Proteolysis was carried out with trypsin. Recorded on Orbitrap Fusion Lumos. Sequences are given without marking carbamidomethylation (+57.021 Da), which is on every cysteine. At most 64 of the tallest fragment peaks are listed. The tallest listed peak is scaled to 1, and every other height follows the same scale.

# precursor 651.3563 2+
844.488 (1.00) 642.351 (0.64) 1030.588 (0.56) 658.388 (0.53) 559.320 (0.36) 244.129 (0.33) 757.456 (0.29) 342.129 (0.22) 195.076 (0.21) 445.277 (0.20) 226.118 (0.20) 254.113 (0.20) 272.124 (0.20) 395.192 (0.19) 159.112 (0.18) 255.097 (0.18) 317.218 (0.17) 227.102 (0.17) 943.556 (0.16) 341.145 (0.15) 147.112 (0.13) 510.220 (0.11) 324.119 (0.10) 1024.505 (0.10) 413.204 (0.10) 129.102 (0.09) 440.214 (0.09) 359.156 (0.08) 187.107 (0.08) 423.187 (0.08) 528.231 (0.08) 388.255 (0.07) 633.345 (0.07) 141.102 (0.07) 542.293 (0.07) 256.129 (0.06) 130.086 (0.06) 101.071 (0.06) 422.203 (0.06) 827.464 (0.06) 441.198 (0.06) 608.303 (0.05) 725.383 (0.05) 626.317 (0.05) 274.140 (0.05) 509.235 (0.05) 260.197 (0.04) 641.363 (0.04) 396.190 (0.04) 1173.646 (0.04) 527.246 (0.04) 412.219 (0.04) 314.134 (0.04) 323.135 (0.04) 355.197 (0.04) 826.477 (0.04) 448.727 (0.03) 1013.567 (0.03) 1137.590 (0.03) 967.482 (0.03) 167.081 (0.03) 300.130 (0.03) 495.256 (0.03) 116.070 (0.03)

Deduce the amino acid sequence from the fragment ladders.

Precursor at m/z 651.3563 and 2+, hence neutral mass 1300.698 Da.

Series: y; read from: C-terminus; start: water plus a proton (19.018):
y1 147.112: +128.094 = K
y2 260.197: +113.085 = L/I
y3 317.218: +57.021 = G
y4 388.255: +71.037 = A
y5 445.277: +57.022 = G
y6 559.320: +114.043 = N
y7 658.388: +99.068 = V
y8 757.456: +99.068 = V
y9 844.488: +87.032 = S
y10 943.556: +99.068 = V
y11 1030.588: +87.032 = S
y12 1173.646: +143.058 = E(+14.02)
From the end of the y ladder to the whole peptide (MH+): 128.06 = Q

b series, N-terminal residue first, counted from a proton (1.007):
b2 272.124: +271.117 = a gap that fits D + R (order open)
b3 359.156: +87.032 = S

Peptide match QE[Methyl]SVSVVNGAGLK; calc. mass 1300.699 Da. Caveat: nothing in these steps tells L from I.

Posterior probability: 0.90
Peaks accounted for:
y9: 844.488
parent-H2O++: 642.351
y11: 1030.588
y7: 658.388
y6: 559.320
a2: 244.129
y8: 757.456
b3-NH3: 342.129
y5: 445.277
b2-H2O: 254.113
b2: 272.124
int(SV-CO): 159.112
b2-NH3: 255.097
y3: 317.218
y10: 943.556
b3-H2O: 341.145
y1: 147.112
b11-H2O: 1024.505
y1-H2O: 129.102
b4-H2O: 440.214
b3: 359.156
int(SV): 187.107
b5-NH3: 528.231
y4: 388.255
y6-NH3: 542.293
int(SVS-H2O): 256.129
y1-NH3: 130.086
a1: 101.071
y9-NH3: 827.464
b4-NH3: 441.198
b7-H2O: 725.383
b6-H2O: 626.317
int(SVS): 274.140
y2: 260.197
y7-NH3: 641.363
y12: 1173.646
b5-H2O: 527.246
y9-H2O: 826.477
y11-NH3: 1013.567
b12-H2O: 1137.590
b10-H2O: 967.482
int(NGAG): 300.130